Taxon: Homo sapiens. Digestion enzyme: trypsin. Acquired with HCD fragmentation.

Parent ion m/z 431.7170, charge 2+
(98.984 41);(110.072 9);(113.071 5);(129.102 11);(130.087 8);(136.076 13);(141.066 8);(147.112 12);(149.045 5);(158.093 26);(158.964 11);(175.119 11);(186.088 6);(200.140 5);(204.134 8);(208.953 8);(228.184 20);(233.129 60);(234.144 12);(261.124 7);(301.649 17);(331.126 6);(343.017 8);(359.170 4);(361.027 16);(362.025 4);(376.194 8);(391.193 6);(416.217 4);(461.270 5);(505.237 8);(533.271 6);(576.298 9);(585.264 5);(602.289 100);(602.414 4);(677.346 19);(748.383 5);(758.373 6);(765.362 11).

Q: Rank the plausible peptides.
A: NATDNISK
Chance of being right: 99%
Other contenders: none in contention

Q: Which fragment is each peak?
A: a2 = 158.093; y6 = 677.346; y2 = 234.144; y1 = 147.112; y1-18 = 129.102; y5 = 576.298; y1-17 = 130.087; b2 = 186.088; y4 = 461.270; y7 = 748.383

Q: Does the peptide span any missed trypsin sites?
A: No, none.

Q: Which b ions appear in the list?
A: b2.

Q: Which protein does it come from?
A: Secretogranin-3 (SCG3, Q8WXD2), residues 346 to 353.

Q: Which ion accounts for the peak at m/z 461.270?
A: The peak at m/z 461.270 belongs to y4, i.e. the last 4 residues (NISK), charge 1+.